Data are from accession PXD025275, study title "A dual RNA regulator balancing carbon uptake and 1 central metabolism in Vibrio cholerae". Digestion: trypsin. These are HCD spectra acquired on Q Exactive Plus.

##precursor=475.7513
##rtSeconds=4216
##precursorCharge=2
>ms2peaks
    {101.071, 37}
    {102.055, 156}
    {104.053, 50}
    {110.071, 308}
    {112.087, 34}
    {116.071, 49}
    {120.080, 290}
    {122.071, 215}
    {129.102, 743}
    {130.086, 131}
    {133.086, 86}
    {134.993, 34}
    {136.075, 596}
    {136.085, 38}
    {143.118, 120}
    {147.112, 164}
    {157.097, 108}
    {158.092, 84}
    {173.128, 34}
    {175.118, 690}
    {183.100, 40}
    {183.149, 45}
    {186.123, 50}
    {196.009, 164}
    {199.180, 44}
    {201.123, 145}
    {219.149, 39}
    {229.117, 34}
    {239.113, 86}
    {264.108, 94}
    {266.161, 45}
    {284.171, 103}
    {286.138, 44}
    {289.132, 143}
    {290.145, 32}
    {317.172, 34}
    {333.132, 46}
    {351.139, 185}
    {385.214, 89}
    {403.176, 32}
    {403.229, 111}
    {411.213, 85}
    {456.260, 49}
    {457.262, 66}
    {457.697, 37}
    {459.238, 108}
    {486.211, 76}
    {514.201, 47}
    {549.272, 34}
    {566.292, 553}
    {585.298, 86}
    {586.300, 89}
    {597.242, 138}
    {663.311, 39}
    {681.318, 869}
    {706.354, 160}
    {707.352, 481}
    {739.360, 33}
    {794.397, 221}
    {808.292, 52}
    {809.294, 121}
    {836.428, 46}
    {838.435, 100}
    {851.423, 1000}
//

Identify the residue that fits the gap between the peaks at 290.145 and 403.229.
The peaks are 113.084 apart, matching leucine or isoleucine (L/I) with residue mass 113.084.

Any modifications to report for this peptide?
No.

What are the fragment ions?
112.087: Imm-R-NH3 | 129.102: a2 | 136.075: Imm-Y | 157.097: b2 | 158.092: y1-NH3 | 175.118: y1 | 201.123: int ID-CO | 229.117: int ID | 286.138: int GID | 290.145: y2 | 403.229: y3 | 566.292: y4 | 663.311: y5-H2O | 681.318: y5 | 794.397: y6 | 851.423: y7

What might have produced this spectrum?
VGIDYLDR (high)